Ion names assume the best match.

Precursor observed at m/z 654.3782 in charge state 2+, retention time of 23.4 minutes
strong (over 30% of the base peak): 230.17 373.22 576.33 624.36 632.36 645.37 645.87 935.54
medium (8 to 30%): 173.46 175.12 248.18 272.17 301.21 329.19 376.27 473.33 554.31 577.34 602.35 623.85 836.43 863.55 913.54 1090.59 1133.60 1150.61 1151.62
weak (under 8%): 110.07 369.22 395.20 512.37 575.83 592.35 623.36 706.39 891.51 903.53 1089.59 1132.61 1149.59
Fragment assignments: 175.12 [y1], 272.17 [y2], 373.22 [y3], 301.21 [b1], 935.54 [b7], 645.37 [precursor-H2O^2], 645.87 [precursor-NH3^2], 230.17 [tag ion]
Best candidate: [+229.1629]-AIALTVDTPR + a sodium ion in place of a proton (+21.982 Da) (site open)
Certainty: 30%

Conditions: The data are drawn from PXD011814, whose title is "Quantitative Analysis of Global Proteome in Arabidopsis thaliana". The sample derives from Arabidopsis thaliana. Experimental condition: material: seedling. The peptides result from digestion with trypsin. Instrument: Q Exactive (fragmentation by HCD).